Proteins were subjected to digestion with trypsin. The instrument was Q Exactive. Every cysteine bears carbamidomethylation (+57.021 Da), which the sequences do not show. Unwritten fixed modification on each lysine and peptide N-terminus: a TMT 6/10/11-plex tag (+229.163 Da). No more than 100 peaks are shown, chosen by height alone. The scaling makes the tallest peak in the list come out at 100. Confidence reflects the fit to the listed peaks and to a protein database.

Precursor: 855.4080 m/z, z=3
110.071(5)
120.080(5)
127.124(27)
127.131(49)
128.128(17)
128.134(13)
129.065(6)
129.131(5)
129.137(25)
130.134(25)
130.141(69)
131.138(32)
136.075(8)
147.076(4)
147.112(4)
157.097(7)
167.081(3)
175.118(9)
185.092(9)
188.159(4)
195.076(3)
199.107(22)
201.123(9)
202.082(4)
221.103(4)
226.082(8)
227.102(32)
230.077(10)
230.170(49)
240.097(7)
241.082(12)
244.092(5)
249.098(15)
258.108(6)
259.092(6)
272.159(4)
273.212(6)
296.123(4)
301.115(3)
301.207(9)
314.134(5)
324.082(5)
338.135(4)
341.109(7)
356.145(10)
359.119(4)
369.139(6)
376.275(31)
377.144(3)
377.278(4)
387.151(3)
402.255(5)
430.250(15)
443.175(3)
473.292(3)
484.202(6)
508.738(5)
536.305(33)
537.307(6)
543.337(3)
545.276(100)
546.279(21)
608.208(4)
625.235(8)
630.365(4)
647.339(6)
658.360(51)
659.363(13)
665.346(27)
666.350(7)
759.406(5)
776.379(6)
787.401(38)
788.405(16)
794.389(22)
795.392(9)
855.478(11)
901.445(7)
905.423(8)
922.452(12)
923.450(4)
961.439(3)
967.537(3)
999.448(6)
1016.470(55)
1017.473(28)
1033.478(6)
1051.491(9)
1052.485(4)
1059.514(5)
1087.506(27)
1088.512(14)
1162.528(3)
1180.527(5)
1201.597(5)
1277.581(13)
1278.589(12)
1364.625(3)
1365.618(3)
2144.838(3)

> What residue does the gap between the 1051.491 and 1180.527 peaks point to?
The match is glutamate (E): gap 129.036, residue mass 129.043.

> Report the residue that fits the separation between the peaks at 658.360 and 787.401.
The gap equals 129.041 and corresponds to glutamate (E), which has a residue mass of 129.043.

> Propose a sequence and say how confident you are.
AEDIENDALSPEEQEECK
Assignment confidence: very strong

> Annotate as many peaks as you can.
376.275: y1 | 536.305: y2 | 665.346: y3 | 794.389: y4 | 922.452: y5 | 1051.491: y6 | 1180.527: y7 | 1277.581: y8 | 1364.625: y9 | 301.207: b1 | 430.250: b2 | 545.276: b3 | 658.360: b4 | 787.401: b5 | 901.445: b6 | 1016.470: b7 | 1087.506: b8 | 647.339: y3-H2O | 776.379: y4-H2O | 905.423: y5-NH3 | 1033.478: y6-H2O | 1162.528: y7-H2O | 999.448: b7-NH3 | 273.212: a1 | 402.255: a2 | 630.365: a4 | 759.406: a5 | 1059.514: a8 | 157.097: SP-CO internal | 167.081: SP-H2O internal | 185.092: SP internal | 199.107: PE-CO internal | 201.123: LS internal | 202.082: ND-CO internal | 226.082: EN-H2O internal | 227.102: PE internal | 230.077: ND internal | 240.097: EQ-H2O internal | 241.082: EE-H2O internal | 244.092: EN internal | 258.108: EQ internal | 259.092: EE internal | 272.159: ALS internal | 296.123: SPE-H2O internal | 301.115: NDA internal | 314.134: SPE internal | 338.135: PEE-H2O internal | 341.109: END-H2O internal | 356.145: PEE internal | 359.119: END internal | 369.139: EEQ-H2O internal | 387.151: EEQ internal | 443.175: SPEE internal | 484.202: PEEQ internal | 230.170: whole tag | 127.124: reporter | 127.131: reporter | 128.128: reporter | 128.134: reporter | 129.131: reporter | 129.137: reporter | 130.134: reporter | 130.141: reporter | 131.138: reporter | 377.278: y1+i | 537.307: y2+i | 546.279: b3+i | 659.363: b4+i | 666.350: y3+i | 788.405: b5+i | 795.392: y4+i | 923.450: y5+i | 1017.473: b7+i | 1088.512: b8+i | 1278.589: y8+i | 1365.618: y9+i

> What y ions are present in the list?
y1, y2, y3, y4, y5, y6, y7, y8 and y9.

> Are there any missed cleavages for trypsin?
None present.

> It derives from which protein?
E3 SUMO-protein ligase RanBP2 (RANBP2, P49792), residues 691 to 708.

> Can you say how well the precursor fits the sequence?
Computed m/z 855.4073, giving +0.8 ppm error.